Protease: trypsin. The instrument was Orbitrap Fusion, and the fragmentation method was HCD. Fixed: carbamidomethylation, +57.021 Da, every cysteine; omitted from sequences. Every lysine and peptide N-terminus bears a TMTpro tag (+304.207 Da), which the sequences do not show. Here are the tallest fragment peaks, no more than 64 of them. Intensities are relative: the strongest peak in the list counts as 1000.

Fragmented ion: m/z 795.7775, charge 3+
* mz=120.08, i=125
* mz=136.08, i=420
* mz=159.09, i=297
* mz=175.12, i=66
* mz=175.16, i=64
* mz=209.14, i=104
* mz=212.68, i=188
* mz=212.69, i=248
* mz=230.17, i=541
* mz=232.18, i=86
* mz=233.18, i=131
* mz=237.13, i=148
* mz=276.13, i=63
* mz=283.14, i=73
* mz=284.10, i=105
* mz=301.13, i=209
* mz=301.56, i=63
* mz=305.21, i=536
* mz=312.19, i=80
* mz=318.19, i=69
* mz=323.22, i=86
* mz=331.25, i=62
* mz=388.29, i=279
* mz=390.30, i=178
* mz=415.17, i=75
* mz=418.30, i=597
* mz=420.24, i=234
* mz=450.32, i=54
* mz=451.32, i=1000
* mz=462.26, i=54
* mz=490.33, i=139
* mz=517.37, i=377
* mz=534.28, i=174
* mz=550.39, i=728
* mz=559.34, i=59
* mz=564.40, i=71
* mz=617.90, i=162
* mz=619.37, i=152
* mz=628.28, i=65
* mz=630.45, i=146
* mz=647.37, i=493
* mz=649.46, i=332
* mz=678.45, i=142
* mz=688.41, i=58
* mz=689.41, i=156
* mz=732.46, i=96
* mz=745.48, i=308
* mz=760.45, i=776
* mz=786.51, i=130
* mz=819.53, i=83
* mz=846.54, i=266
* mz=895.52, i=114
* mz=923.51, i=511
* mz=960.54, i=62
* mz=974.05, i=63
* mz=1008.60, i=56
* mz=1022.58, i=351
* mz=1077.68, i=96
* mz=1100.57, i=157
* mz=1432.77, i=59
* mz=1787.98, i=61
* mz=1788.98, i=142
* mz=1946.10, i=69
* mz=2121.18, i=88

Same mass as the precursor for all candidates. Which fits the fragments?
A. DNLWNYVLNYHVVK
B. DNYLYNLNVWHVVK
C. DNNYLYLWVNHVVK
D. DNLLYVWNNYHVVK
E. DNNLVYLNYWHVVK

Choose D, DNLLYVWNNYHVVK.

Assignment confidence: confident, 99%
Ions assigned:
ion	m/z
y1 +K	451.32
y2 +V	550.39
y3 +V	649.46
y4 +H	786.51
b1 +D	420.24
b2 +N	534.28
b3 +L	647.37
b4 +L	760.45
b5 +Y	923.51
b6 +V	1022.58
a3	619.37
a4	732.46
a5	895.52
HV-CO internal	209.14
HV internal	237.13
WN internal	301.13
WNN internal	415.17
imm. Y	136.08
imm. W	159.09
intact tag	305.21